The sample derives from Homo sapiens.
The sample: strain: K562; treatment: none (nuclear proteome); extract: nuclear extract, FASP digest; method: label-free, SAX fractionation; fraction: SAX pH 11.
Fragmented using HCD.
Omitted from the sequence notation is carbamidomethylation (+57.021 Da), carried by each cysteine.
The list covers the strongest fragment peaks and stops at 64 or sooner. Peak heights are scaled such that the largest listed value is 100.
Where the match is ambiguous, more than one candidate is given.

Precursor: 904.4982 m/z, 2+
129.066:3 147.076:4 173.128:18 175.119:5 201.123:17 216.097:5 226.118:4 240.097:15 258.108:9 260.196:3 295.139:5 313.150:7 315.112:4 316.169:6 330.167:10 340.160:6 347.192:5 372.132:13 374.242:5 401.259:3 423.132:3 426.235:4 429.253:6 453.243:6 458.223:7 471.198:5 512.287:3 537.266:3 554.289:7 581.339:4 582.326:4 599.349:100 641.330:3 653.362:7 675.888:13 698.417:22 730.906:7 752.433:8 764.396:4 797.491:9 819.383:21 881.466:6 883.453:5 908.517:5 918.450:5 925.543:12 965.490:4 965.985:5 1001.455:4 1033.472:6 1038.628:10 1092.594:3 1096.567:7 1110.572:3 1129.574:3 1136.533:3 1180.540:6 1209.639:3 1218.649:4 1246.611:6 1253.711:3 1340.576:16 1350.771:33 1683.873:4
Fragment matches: 173.13 = a2; 201.12 = b2; 216.10 = SQ internal; 226.12 = QP internal; 240.10 = EQ-H2O internal; 258.11 = EQ internal; 260.20 = y2; 295.14 = QPS-H2O internal; 313.15 = QPS internal; 330.17 = b3; 340.16 = PQN internal; 374.24 = y3; 426.24 = PSQL internal; 453.24 = PQNL internal; 458.22 = b4; 537.27 = b5-H2O; 554.29 = PSQLQ internal; 582.33 = y5-NH3; 599.35 = y5; 653.36 = PSQLQV internal; 675.89 = y12²⁺; 698.42 = y6; 730.91 = y13-H2O²⁺; 797.49 = y7; 883.45 = b8; 908.52 = y8-NH3; 925.54 = y8; 1038.63 = y9; 1110.57 = b10; 1209.64 = b11; 1253.71 = y11; 1350.77 = y12
Possible sequences:
1. SLEQPSQLQVVPQNLK (99%)
Calculated monoisotopic mass: 1806.9840 Da; Share of listed intensity explained: 67%; Bonds covered: 11 of 15; Protein's organism: Homo sapiens; Order not shown by the fragments: S1-L2, S6-Q7, P12-Q13, L15-K16